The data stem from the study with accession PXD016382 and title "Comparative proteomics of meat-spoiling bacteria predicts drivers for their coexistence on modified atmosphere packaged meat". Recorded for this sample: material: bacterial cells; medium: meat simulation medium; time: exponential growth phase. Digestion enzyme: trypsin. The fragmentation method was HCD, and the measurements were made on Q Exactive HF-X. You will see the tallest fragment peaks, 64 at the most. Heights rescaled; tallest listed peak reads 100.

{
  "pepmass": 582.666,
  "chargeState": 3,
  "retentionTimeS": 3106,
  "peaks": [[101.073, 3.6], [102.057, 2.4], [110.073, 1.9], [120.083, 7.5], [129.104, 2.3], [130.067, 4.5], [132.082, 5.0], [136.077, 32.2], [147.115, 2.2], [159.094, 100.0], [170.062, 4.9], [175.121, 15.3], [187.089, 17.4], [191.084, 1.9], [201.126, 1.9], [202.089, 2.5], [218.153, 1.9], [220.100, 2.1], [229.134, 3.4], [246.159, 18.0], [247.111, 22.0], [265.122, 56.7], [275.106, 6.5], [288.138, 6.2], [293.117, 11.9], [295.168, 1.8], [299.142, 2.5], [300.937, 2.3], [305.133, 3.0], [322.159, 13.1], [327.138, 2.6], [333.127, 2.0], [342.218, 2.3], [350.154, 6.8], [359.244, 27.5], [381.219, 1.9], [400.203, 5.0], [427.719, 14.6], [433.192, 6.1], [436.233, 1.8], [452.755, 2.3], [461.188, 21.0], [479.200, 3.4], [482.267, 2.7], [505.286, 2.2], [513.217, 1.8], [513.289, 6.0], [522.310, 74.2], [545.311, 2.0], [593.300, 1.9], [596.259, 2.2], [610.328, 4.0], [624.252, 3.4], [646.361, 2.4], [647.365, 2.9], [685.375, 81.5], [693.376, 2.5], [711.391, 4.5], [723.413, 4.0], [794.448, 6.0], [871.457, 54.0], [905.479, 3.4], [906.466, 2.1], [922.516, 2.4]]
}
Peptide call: VYHLPTIQAIQTYAK
Match confidence: 90%
Runners-up: none in contention
Modifications: none | Elemental formula: C82H128N20O22 | Calculated mass: 1744.9512 Da | Explained intensity: 13% | Stretches of unproven order: V1-H3, P5-T6
Identified fragments:
147.115	y1 +K
218.153	y2 +A
381.219	y3 +Y
482.267	y4 +T
610.328	y5 +Q
723.413	y6 +I
794.448	y7 +A
922.516	y8 +Q
400.203	b3 +VYH
513.289	b4 +L
711.391	b6 +PT
129.104	y1-H2O
201.126	y2-NH3
593.300	y5-NH3
905.479	y8-NH3
452.755	y8-H2O++
693.376	b6-H2O
101.073	imm. Q
110.073	imm. H
136.077	imm. Y
Likely also present: EYWYYLAR (2+), giving y1 175.121, y2 246.159, b2 293.117, y3 359.244, b3 479.200, y4 522.310, y5 685.375, y6 871.457